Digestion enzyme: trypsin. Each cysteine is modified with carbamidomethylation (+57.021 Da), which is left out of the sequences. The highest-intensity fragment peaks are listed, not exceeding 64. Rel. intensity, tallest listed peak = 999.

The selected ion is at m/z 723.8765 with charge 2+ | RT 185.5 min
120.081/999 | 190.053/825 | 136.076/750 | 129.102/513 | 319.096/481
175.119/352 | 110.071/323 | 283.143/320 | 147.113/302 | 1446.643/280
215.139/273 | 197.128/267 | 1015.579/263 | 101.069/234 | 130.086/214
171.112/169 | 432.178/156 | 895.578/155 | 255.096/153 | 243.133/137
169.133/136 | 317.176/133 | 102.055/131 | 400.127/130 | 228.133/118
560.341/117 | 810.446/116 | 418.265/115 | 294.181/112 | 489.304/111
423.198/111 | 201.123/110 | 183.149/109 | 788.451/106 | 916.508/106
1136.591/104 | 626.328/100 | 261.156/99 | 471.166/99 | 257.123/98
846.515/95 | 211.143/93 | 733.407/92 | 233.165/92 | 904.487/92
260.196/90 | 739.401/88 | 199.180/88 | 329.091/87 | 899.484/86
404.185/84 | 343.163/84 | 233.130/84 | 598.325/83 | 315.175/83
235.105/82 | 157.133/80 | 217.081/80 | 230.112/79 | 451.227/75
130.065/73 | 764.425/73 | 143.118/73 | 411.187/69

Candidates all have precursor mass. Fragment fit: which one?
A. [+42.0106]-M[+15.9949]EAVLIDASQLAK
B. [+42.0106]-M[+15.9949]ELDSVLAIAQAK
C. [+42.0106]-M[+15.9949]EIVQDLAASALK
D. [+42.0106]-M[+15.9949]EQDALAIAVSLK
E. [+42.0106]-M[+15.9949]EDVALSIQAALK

C.

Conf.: almost certain, 99%
Peak identities:
immonium Q	101.07
immonium E	102.06
y1-H2O+	129.10
y1-NH3+	130.09
y1+	147.11
b1+	190.05
internal AAS	230.11
b2-CH4SO+	255.10
y2+	260.20
b2+	319.10
internal VQD	343.16
a3+	404.19
y4+	418.27
b3+	432.18
y5+	489.30
y6+	560.34
y8+	788.45
y9-NH3+	899.48
y9+	916.51
y10+	1015.58